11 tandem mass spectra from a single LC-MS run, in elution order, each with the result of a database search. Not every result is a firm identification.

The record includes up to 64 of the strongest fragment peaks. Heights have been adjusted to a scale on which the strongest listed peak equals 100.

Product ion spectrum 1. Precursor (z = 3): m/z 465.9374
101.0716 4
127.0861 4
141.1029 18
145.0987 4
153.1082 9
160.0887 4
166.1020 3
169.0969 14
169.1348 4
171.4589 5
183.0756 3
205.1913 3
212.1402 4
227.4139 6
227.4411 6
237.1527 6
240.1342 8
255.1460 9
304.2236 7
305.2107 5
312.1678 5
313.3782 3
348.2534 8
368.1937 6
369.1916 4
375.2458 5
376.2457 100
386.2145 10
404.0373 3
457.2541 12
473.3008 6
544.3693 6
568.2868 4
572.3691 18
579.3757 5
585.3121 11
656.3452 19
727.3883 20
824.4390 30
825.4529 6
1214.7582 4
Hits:
1. (+304.21)-APVPAAQAGGPR, confident
Theoretical neutral mass: 1394.7937 Da; Observed mass: 1394.790 Da
What each peak is:
101.0716 4 Q immonium
127.0861 4 unassigned
141.1029 18 PA-CO internal
145.0987 4 unassigned
153.1082 9 unassigned
160.0887 4 unassigned
166.1020 3 unassigned
169.0969 14 PA internal
169.1348 4 unassigned
171.4589 5 unassigned
183.0756 3 unassigned
205.1913 3 unassigned
212.1402 4 unassigned
227.4139 6 unassigned
227.4411 6 unassigned
237.1527 6 unassigned
240.1342 8 PAA internal
255.1460 9 y2-NH3
304.2236 7 unassigned
305.2107 5 cleaved tag
312.1678 5 y3-NH3
313.3782 3 unassigned
348.2534 8 a1
368.1937 6 PAAQ internal
369.1916 4 y4-NH3
375.2458 5 unassigned
376.2457 100 b1
386.2145 10 y4
404.0373 3 unassigned
457.2541 12 y5
473.3008 6 b2
544.3693 6 a3
568.2868 4 y6-NH3
572.3691 18 b3
579.3757 5 unassigned
585.3121 11 y6
656.3452 19 y7
727.3883 20 y8
824.4390 30 y9
825.4529 6 unassigned
1214.7582 4 unassigned

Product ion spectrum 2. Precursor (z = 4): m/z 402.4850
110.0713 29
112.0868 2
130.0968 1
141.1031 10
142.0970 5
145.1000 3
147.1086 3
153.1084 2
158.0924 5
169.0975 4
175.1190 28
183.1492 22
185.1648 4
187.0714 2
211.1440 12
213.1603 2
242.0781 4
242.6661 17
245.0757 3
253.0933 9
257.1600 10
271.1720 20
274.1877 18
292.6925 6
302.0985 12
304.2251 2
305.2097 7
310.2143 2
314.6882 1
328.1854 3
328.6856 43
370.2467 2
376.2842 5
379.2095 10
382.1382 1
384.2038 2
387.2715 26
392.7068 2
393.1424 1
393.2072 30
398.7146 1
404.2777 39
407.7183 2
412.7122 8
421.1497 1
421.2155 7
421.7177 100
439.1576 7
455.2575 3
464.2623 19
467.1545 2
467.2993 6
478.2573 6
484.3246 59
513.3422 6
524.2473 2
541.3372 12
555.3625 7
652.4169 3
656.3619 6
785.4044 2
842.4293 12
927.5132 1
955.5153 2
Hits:
1. (+304.21)-VHN(+0.98)EGLPAPIVR, confident
Theoretical neutral mass: 1605.9145 Da; Observed mass: 1605.911 Da
What each peak is:
110.0713 29 H immonium
112.0868 2 R-NH3 immonium
130.0968 1 unassigned
141.1031 10 PA-CO internal
142.0970 5 unassigned
145.1000 3 unassigned
147.1086 3 unassigned
153.1084 2 unassigned
158.0924 5 y1-NH3
169.0975 4 PA internal
175.1190 28 y1
183.1492 22 LP-CO internal
185.1648 4 IV-CO internal
187.0714 2 EG internal
211.1440 12 LP internal
213.1603 2 IV internal
242.0781 4 unassigned
242.6661 17 y4^2
245.0757 3 N(+0.98)E internal
253.0933 9 HN(+0.98) internal
257.1600 10 y2-NH3
271.1720 20 b2^2
274.1877 18 y2
292.6925 6 unassigned
302.0985 12 N(+0.98)EG internal
304.2251 2 unassigned
305.2097 7 cleaved tag
310.2143 2 PIV internal
314.6882 1 unassigned
328.1854 3 unassigned
328.6856 43 b3^2
370.2467 2 y3-NH3
376.2842 5 a1
379.2095 10 unassigned
382.1382 1 unassigned
384.2038 2 b4-H2O^2
387.2715 26 y3
392.7068 2 unassigned
393.1424 1 unassigned
393.2072 30 b4^2
398.7146 1 unassigned
404.2777 39 b1
407.7183 2 unassigned
412.7122 8 b5-H2O^2
421.1497 1 unassigned
421.2155 7 unassigned
421.7177 100 b5^2
439.1576 7 HN(+0.98)EG internal
455.2575 3 unassigned
464.2623 19 unassigned
467.1545 2 unassigned
467.2993 6 y4-NH3
478.2573 6 b6^2
484.3246 59 y4
513.3422 6 a2
524.2473 2 unassigned
541.3372 12 b2
555.3625 7 y5
652.4169 3 y6
656.3619 6 b3
785.4044 2 b4
842.4293 12 b5
927.5132 1 a6
955.5153 2 b6

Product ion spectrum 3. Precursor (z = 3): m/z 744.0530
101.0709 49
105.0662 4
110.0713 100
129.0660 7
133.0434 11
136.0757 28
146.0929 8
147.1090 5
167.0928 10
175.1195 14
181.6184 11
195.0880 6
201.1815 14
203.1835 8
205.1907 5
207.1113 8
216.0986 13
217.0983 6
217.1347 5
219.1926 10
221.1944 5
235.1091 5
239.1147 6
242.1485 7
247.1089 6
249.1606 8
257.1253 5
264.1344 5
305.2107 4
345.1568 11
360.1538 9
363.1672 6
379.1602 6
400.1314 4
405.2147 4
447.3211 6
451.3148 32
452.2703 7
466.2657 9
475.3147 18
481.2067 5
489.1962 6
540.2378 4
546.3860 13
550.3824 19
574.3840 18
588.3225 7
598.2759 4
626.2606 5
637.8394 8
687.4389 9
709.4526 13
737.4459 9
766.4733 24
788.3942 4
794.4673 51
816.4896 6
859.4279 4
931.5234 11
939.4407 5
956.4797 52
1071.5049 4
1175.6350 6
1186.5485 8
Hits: not identified
Observed mass: 2229.137 Da

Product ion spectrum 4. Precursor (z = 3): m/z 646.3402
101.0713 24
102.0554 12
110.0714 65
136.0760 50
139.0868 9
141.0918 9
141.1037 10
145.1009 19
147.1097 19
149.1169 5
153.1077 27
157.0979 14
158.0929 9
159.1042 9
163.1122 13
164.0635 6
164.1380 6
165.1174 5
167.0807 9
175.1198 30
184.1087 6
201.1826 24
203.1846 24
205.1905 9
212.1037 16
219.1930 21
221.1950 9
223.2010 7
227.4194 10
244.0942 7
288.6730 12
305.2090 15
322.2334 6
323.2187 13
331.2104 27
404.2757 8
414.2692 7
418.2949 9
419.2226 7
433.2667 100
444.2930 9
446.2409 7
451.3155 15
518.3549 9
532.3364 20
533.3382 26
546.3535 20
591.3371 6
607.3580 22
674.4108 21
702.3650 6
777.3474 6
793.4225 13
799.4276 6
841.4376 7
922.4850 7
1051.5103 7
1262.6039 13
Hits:
1. (+304.21)-QLQPNEEADYLGVR isolated at M+1, confident
Theoretical neutral mass: 1935.0005 Da; Observed mass: 1935.999 Da (M+1 peak)
What each peak is:
101.0713 24 Q immonium
102.0554 12 E immonium
110.0714 65 unassigned
136.0760 50 Y immonium
139.0868 9 unassigned
141.0918 9 unassigned
141.1037 10 unassigned
145.1009 19 unassigned
147.1097 19 unassigned
149.1169 5 unassigned
153.1077 27 unassigned
157.0979 14 unassigned
158.0929 9 y1-NH3
159.1042 9 unassigned
163.1122 13 unassigned
164.0635 6 unassigned
164.1380 6 unassigned
165.1174 5 unassigned
167.0807 9 unassigned
175.1198 30 y1
184.1087 6 unassigned
201.1826 24 unassigned
203.1846 24 unassigned
205.1905 9 unassigned
212.1037 16 unassigned
219.1930 21 unassigned
221.1950 9 unassigned
223.2010 7 unassigned
227.4194 10 unassigned
244.0942 7 unassigned
288.6730 12 unassigned
305.2090 15 unassigned
322.2334 6 unassigned
323.2187 13 unassigned
331.2104 27 y3
404.2757 8 unassigned
414.2692 7 unassigned
418.2949 9 unassigned
419.2226 7 unassigned
433.2667 100 b1
444.2930 9 y4
446.2409 7 unassigned
451.3155 15 unassigned
518.3549 9 a2
532.3364 20 unassigned
533.3382 26 unassigned
546.3535 20 b2
591.3371 6 unassigned
607.3580 22 y5
674.4108 21 b3
702.3650 6 unassigned
777.3474 6 unassigned
793.4225 13 y7
799.4276 6 unassigned
841.4376 7 unassigned
922.4850 7 unassigned
1051.5103 7 y9
1262.6039 13 y11

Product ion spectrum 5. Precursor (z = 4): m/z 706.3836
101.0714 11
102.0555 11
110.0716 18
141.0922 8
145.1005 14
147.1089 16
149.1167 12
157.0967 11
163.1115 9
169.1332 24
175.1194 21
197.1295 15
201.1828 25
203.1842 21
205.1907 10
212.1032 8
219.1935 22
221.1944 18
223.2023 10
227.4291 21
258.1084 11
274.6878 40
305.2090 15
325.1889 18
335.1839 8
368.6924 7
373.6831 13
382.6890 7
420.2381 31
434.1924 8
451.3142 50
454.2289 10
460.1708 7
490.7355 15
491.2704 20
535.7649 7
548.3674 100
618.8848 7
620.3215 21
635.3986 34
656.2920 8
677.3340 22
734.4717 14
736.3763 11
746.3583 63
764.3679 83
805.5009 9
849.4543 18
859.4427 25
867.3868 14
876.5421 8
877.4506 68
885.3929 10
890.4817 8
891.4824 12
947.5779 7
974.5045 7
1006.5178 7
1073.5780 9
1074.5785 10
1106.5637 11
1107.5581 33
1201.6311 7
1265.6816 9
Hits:
1. (+304.21)-DAEGSLPVQESDQTLAAAVSPK(+304.21) isolated at M+1, confident
Theoretical neutral mass: 2820.4966 Da; Observed mass: 2821.505 Da (M+1 peak)
What each peak is:
101.0714 11 Q immonium
102.0555 11 E immonium
110.0716 18 unassigned
141.0922 8 unassigned
145.1005 14 unassigned
147.1089 16 unassigned
149.1167 12 unassigned
157.0967 11 unassigned
163.1115 9 unassigned
169.1332 24 PV-CO internal
175.1194 21 unassigned
197.1295 15 PV internal
201.1828 25 unassigned
203.1842 21 unassigned
205.1907 10 unassigned
212.1032 8 unassigned
219.1935 22 unassigned
221.1944 18 unassigned
223.2023 10 unassigned
227.4291 21 unassigned
258.1084 11 QE internal
274.6878 40 y2^2
305.2090 15 cleaved tag
325.1889 18 unassigned
335.1839 8 unassigned
368.6924 7 unassigned
373.6831 13 unassigned
382.6890 7 unassigned
420.2381 31 b1
434.1924 8 unassigned
451.3142 50 y1
454.2289 10 PVQE internal
460.1708 7 unassigned
490.7355 15 unassigned
491.2704 20 b2
535.7649 7 unassigned
548.3674 100 y2
618.8848 7 unassigned
620.3215 21 b3
635.3986 34 y3
656.2920 8 unassigned
677.3340 22 b4
734.4717 14 y4
736.3763 11 a5
746.3583 63 b5-H2O
764.3679 83 b5
805.5009 9 y5
849.4543 18 a6
859.4427 25 b6-H2O
867.3868 14 unassigned
876.5421 8 y6
877.4506 68 b6
885.3929 10 unassigned
890.4817 8 unassigned
891.4824 12 unassigned
947.5779 7 y7
974.5045 7 b7
1006.5178 7 unassigned
1073.5780 9 b8
1074.5785 10 b8 M+1
1106.5637 11 unassigned
1107.5581 33 unassigned
1201.6311 7 b9
1265.6816 9 unassigned

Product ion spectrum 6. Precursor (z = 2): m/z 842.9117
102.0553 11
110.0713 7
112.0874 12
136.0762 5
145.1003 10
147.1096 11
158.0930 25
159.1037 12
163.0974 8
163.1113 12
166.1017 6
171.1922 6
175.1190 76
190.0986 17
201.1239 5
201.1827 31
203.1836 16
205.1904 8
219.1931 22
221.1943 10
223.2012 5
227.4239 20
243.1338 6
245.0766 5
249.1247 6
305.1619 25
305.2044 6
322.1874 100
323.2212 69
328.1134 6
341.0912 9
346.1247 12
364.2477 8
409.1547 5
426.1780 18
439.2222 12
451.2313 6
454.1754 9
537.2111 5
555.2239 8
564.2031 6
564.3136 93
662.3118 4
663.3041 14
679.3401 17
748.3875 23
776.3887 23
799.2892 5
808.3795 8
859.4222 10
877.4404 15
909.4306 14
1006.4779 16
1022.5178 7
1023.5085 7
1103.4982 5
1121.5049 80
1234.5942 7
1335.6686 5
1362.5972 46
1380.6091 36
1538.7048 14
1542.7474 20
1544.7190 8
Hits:
1. (+304.21)-C(+57.02)Q(-17.03)SLTEDLEFR, leaning
Observed mass: 1683.809 Da
What each peak is:
102.0553 11 E immonium
110.0713 7 unassigned
112.0874 12 R-NH3 immonium
136.0762 5 unassigned
145.1003 10 unassigned
147.1096 11 unassigned
158.0930 25 y1-NH3
159.1037 12 unassigned
163.0974 8 unassigned
163.1113 12 unassigned
166.1017 6 unassigned
171.1922 6 unassigned
175.1190 76 y1
190.0986 17 unassigned
201.1239 5 SL internal
201.1827 31 unassigned
203.1836 16 unassigned
205.1904 8 unassigned
219.1931 22 unassigned
221.1943 10 unassigned
223.2012 5 unassigned
227.4239 20 unassigned
243.1338 6 LE internal
245.0766 5 ED internal
249.1247 6 unassigned
305.1619 25 y2-NH3
305.2044 6 unassigned
322.1874 100 y2
323.2212 69 unassigned
328.1134 6 TED-H2O internal
341.0912 9 unassigned
346.1247 12 TED internal
364.2477 8 unassigned
409.1547 5 unassigned
426.1780 18 unassigned
439.2222 12 unassigned
451.2313 6 y3
454.1754 9 unassigned
537.2111 5 unassigned
555.2239 8 unassigned
564.2031 6 unassigned
564.3136 93 y4
662.3118 4 y5-NH3
663.3041 14 b3
679.3401 17 y5
748.3875 23 unassigned
776.3887 23 b4
799.2892 5 unassigned
808.3795 8 y6
859.4222 10 b5-H2O
877.4404 15 b5
909.4306 14 y7
1006.4779 16 b6
1022.5178 7 y8
1023.5085 7 unassigned
1103.4982 5 b7-H2O
1121.5049 80 b7
1234.5942 7 b8
1335.6686 5 unassigned
1362.5972 46 unassigned
1380.6091 36 unassigned
1538.7048 14 unassigned
1542.7474 20 unassigned
1544.7190 8 unassigned

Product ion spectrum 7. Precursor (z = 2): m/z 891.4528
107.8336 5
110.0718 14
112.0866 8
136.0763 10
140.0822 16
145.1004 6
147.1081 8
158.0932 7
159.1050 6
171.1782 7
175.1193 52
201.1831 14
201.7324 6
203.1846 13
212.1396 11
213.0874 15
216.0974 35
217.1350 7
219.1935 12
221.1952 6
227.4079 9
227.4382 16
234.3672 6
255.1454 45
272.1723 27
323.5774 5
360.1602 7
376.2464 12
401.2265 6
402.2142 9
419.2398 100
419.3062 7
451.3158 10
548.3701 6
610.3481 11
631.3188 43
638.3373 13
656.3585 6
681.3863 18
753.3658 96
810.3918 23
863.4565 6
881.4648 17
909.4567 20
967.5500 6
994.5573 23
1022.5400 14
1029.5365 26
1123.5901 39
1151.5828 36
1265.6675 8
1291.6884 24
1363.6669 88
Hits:
1. (+304.21)-FE(+57.02)DGVLEPDFPR, leaning
Observed mass: 1780.891 Da
What each peak is:
107.8336 5 unassigned
110.0718 14 unassigned
112.0866 8 R-NH3 immonium
136.0763 10 unassigned
140.0822 16 unassigned
145.1004 6 unassigned
147.1081 8 unassigned
158.0932 7 y1-NH3
159.1050 6 unassigned
171.1782 7 unassigned
175.1193 52 y1
201.1831 14 unassigned
201.7324 6 unassigned
203.1846 13 unassigned
212.1396 11 unassigned
213.0874 15 PD internal
216.0974 35 unassigned
217.1350 7 unassigned
219.1935 12 unassigned
221.1952 6 unassigned
227.4079 9 unassigned
227.4382 16 unassigned
234.3672 6 unassigned
255.1454 45 y2-NH3
272.1723 27 y2
323.5774 5 unassigned
360.1602 7 unassigned
376.2464 12 unassigned
401.2265 6 y3-H2O
402.2142 9 y3-NH3
419.2398 100 y3
419.3062 7 unassigned
451.3158 10 unassigned
548.3701 6 unassigned
610.3481 11 a2
631.3188 43 y5
638.3373 13 b2
656.3585 6 unassigned
681.3863 18 unassigned
753.3658 96 b3
810.3918 23 b4
863.4565 6 unassigned
881.4648 17 a5
909.4567 20 b5
967.5500 6 unassigned
994.5573 23 unassigned
1022.5400 14 b6
1029.5365 26 y9
1123.5901 39 a7
1151.5828 36 b7
1265.6675 8 unassigned
1291.6884 24 unassigned
1363.6669 88 b9

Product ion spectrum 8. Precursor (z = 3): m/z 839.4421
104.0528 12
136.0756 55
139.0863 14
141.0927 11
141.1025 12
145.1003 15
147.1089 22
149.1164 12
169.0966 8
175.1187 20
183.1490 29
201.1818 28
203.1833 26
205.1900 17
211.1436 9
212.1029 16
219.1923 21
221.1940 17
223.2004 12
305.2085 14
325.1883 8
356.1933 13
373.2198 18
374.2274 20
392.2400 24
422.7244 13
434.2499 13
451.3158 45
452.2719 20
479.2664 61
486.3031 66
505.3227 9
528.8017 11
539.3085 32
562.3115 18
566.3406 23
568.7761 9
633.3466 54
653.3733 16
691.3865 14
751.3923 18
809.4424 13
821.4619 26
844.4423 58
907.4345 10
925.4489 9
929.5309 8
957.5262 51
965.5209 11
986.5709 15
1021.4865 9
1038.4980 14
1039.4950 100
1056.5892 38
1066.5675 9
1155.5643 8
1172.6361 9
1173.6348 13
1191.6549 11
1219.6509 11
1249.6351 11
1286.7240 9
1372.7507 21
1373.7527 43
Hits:
1. (+304.21)-EQAPNLVYMVTGSPASDK(+304.21) isolated at M+1, confident
Theoretical neutral mass: 2514.3249 Da; Observed mass: 2515.304 Da (M+1 peak)
What each peak is:
104.0528 12 M immonium
136.0756 55 Y immonium
139.0863 14 unassigned
141.0927 11 unassigned
141.1025 12 unassigned
145.1003 15 unassigned
147.1089 22 unassigned
149.1164 12 unassigned
169.0966 8 unassigned
175.1187 20 unassigned
183.1490 29 unassigned
201.1818 28 unassigned
203.1833 26 unassigned
205.1900 17 unassigned
211.1436 9 unassigned
212.1029 16 unassigned
219.1923 21 unassigned
221.1940 17 unassigned
223.2004 12 unassigned
305.2085 14 cleaved tag
325.1883 8 unassigned
356.1933 13 unassigned
373.2198 18 unassigned
374.2274 20 unassigned
392.2400 24 unassigned
422.7244 13 unassigned
434.2499 13 b1
451.3158 45 y1
452.2719 20 unassigned
479.2664 61 unassigned
486.3031 66 unassigned
505.3227 9 unassigned
528.8017 11 unassigned
539.3085 32 unassigned
562.3115 18 b2
566.3406 23 y2
568.7761 9 unassigned
633.3466 54 b3
653.3733 16 y3
691.3865 14 unassigned
751.3923 18 unassigned
809.4424 13 unassigned
821.4619 26 y5
844.4423 58 b5
907.4345 10 unassigned
925.4489 9 unassigned
929.5309 8 a6
957.5262 51 b6
965.5209 11 y7
986.5709 15 unassigned
1021.4865 9 unassigned
1038.4980 14 unassigned
1039.4950 100 unassigned
1056.5892 38 b7
1066.5675 9 y8
1155.5643 8 unassigned
1172.6361 9 unassigned
1173.6348 13 unassigned
1191.6549 11 a8
1219.6509 11 b8
1249.6351 11 unassigned
1286.7240 9 unassigned
1372.7507 21 unassigned
1373.7527 43 unassigned

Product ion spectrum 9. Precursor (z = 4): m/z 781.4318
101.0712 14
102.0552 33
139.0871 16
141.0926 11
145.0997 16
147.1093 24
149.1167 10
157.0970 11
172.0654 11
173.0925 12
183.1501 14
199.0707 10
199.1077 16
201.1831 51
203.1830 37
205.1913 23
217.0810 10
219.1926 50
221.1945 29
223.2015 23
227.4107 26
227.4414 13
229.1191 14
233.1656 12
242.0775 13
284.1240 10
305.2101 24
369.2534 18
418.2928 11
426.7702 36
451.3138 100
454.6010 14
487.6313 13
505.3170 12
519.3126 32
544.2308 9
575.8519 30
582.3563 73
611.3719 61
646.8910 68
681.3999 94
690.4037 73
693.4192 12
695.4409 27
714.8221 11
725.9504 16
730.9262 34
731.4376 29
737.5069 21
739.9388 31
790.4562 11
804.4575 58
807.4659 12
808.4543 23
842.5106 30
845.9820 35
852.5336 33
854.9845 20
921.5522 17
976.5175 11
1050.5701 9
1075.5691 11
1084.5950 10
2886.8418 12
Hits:
1. (+304.21)-K(+304.21)N(+0.98)GQLAASVETAGDSELFLMK(+304.21), confident
Theoretical neutral mass: 3121.7097 Da; Observed mass: 3121.698 Da
What each peak is:
101.0712 14 Q immonium
102.0552 33 E immonium
139.0871 16 unassigned
141.0926 11 unassigned
145.0997 16 unassigned
147.1093 24 unassigned
149.1167 10 unassigned
157.0970 11 unassigned
172.0654 11 unassigned
173.0925 12 TA internal
183.1501 14 unassigned
199.0707 10 SE-H2O internal
199.1077 16 unassigned
201.1831 51 unassigned
203.1830 37 unassigned
205.1913 23 unassigned
217.0810 10 SE internal
219.1926 50 unassigned
221.1945 29 unassigned
223.2015 23 unassigned
227.4107 26 unassigned
227.4414 13 unassigned
229.1191 14 VE internal
233.1656 12 unassigned
242.0775 13 unassigned
284.1240 10 unassigned
305.2101 24 cleaved tag
369.2534 18 b1^2
418.2928 11 unassigned
426.7702 36 b2^2
451.3138 100 y1
454.6010 14 unassigned
487.6313 13 unassigned
505.3170 12 unassigned
519.3126 32 b4^2
544.2308 9 unassigned
575.8519 30 b5^2
582.3563 73 y2
611.3719 61 b6^2
646.8910 68 b7^2
681.3999 94 b8-H2O^2
690.4037 73 b8^2
693.4192 12 unassigned
695.4409 27 y3
714.8221 11 unassigned
725.9504 16 unassigned
730.9262 34 b9-H2O^2
731.4376 29 unassigned
737.5069 21 b1
739.9388 31 b9^2
790.4562 11 unassigned
804.4575 58 b10^2
807.4659 12 unassigned
808.4543 23 unassigned
842.5106 30 y4
845.9820 35 b11-H2O^2
852.5336 33 b2
854.9845 20 b11^2
921.5522 17 unassigned
976.5175 11 b14^2
1050.5701 9 unassigned
1075.5691 11 b16-H2O^2
1084.5950 10 unassigned
2886.8418 12 unassigned

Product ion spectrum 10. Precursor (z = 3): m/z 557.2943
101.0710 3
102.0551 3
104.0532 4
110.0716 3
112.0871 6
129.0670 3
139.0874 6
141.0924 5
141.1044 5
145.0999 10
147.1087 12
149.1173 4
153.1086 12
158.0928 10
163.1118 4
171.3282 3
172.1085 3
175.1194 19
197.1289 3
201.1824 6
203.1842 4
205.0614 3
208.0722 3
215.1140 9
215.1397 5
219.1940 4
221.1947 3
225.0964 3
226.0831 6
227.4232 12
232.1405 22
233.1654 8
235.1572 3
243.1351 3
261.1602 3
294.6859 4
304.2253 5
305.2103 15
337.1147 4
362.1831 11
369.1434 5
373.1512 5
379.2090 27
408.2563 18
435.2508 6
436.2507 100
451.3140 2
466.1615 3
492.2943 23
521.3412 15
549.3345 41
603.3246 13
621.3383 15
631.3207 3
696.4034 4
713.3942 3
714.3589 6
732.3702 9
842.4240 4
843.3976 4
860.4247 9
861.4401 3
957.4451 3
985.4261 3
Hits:
1. (+304.21)-MLFNQQ(-17.03)ELFGR, leaning
Observed mass: 1668.861 Da
What each peak is:
101.0710 3 Q immonium
102.0551 3 E immonium
104.0532 4 M immonium
110.0716 3 unassigned
112.0871 6 R-NH3 immonium
129.0670 3 unassigned
139.0874 6 unassigned
141.0924 5 unassigned
141.1044 5 unassigned
145.0999 10 unassigned
147.1087 12 unassigned
149.1173 4 unassigned
153.1086 12 unassigned
158.0928 10 y1-NH3
163.1118 4 unassigned
171.3282 3 unassigned
172.1085 3 unassigned
175.1194 19 y1
197.1289 3 unassigned
201.1824 6 unassigned
203.1842 4 unassigned
205.0614 3 unassigned
208.0722 3 unassigned
215.1140 9 y2-NH3
215.1397 5 EL-CO internal
219.1940 4 unassigned
221.1947 3 unassigned
225.0964 3 unassigned
226.0831 6 unassigned
227.4232 12 unassigned
232.1405 22 y2
233.1654 8 LF-CO internal
235.1572 3 unassigned
243.1351 3 EL internal
261.1602 3 LF internal
294.6859 4 unassigned
304.2253 5 unassigned
305.2103 15 cleaved tag
337.1147 4 unassigned
362.1831 11 y3-NH3
369.1434 5 QQ(-17.03)E internal
373.1512 5 unassigned
379.2090 27 y3
408.2563 18 a1
435.2508 6 unassigned
436.2507 100 b1
451.3140 2 unassigned
466.1615 3 unassigned
492.2943 23 y4
521.3412 15 a2
549.3345 41 b2
603.3246 13 y5-H2O
621.3383 15 y5
631.3207 3 unassigned
696.4034 4 b3
713.3942 3 unassigned
714.3589 6 y6-H2O
732.3702 9 y6
842.4240 4 y7-H2O
843.3976 4 y7-NH3
860.4247 9 y7
861.4401 3 unassigned
957.4451 3 y8-NH3
985.4261 3 unassigned

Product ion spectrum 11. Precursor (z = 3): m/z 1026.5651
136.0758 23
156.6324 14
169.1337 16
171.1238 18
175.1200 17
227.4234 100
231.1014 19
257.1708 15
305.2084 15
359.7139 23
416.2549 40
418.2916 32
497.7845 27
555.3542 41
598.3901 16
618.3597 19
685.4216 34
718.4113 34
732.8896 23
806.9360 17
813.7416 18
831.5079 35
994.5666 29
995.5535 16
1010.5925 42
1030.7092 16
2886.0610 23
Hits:
1. (+304.21)-IHYLYLQNN(+0.98)FITELPVESFK(+304.21), tentative
2. (+304.21)-IHYLYLQN(+0.98)NFITELPVESFK(+304.21), doubtful
3. (+304.21)-IHYLYLQNNFITELPVESFK(+304.21) isolated at M+1, doubtful
Observed mass: 3076.673 Da
What each peak is, taking the likeliest candidate:
136.0758 23 Y immonium
156.6324 14 unassigned
169.1337 16 unassigned
171.1238 18 unassigned
175.1200 17 unassigned
227.4234 100 unassigned
231.1014 19 unassigned
257.1708 15 unassigned
305.2084 15 unassigned
359.7139 23 b3^2
416.2549 40 b4^2
418.2916 32 b1
497.7845 27 b5^2
555.3542 41 b2
598.3901 16 y2
618.3597 19 b7^2
685.4216 34 y3
718.4113 34 b3
732.8896 23 b9^2
806.9360 17 unassigned
813.7416 18 unassigned
831.5079 35 b4
994.5666 29 b5
995.5535 16 unassigned
1010.5925 42 y6
1030.7092 16 unassigned
2886.0610 23 unassigned

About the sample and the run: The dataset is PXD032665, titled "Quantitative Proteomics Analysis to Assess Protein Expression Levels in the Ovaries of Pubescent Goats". The biological source of the sample is Capra hircus. The study compares ovarian protein abundance between prepubertal and pubertal goats of an indigenous breed to find proteins linked to puberty onset. Left ovaries from three prepubertal and three pubertal goats were labelled with iTRAQ, pooled and analysed together by LC-MS/MS. The sample: strain: Anhui white goat; material: ovary; itraq mix: prepubertal and pubertal ovaries. Proteolytic enzyme: trypsin. Source instrument: Q Exactive HF.